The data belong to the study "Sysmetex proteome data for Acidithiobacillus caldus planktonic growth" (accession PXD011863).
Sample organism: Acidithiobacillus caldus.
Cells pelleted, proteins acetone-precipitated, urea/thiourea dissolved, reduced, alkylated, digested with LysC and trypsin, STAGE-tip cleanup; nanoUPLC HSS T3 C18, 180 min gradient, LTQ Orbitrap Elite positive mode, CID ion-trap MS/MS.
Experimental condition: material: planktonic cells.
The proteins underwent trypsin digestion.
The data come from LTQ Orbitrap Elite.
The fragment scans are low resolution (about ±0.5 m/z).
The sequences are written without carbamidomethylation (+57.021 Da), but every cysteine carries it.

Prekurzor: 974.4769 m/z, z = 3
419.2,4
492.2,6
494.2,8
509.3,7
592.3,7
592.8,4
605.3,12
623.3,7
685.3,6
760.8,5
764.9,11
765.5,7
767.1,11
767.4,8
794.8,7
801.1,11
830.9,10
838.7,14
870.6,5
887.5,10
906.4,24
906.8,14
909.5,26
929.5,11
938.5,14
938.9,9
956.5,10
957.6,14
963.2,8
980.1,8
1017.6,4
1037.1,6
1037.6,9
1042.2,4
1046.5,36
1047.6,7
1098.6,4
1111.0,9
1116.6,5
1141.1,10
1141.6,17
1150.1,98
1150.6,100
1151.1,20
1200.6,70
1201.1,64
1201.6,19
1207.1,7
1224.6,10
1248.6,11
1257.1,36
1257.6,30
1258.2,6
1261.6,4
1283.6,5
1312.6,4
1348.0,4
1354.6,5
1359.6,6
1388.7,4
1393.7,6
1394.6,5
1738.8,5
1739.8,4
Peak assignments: 1150.1 [y21^2] | 1200.6 [y22^2] | 1257.1 [y23^2] | 1046.5 [y10] | 909.5 [y9] | 906.4 [y25^3] | 938.5 [b17^2] | 838.7 [y23^3] | 605.3 [b6-H2O] | 764.9 [y14^2] | 929.5 [b17-H2O^2] | 1248.6 [y23-NH3^2 or y23-H2O^2] | 767.1 [y21^3] | 801.1 [y22^3] | 1141.1 [y21-H2O^2] | 494.2 [a5] | 1047.6 [y10+i] | 1207.1 [b22^2] | 509.3 [y5] | 592.3 [y11^2] | 623.3 [b6] | 492.2 [y5-NH3] | 1037.1 [y19^2] | 1393.7 [b13] | 1394.6 [b13+i] | 1738.8 [b16] | 1261.6 [b12-NH3] | 1739.8 [b16+i]
Proposed sequence: GFGFITPEDGKEDVFVHHSAIEGTGFK (fairly high)
Mods: none | Elemental formula: C134H193N33O41 | Explained intensity: 51% | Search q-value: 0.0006 | Protein: Cold-shock protein (BAE27_08715, A0A1E7YSM7) | Residues: 14-40 | Precursor neutral mass: 2920.409 Da | Order taken from the database: G1-F2, G3-F4, P7-E8, D9-D13, V14-V16, S19-E22, G23-K27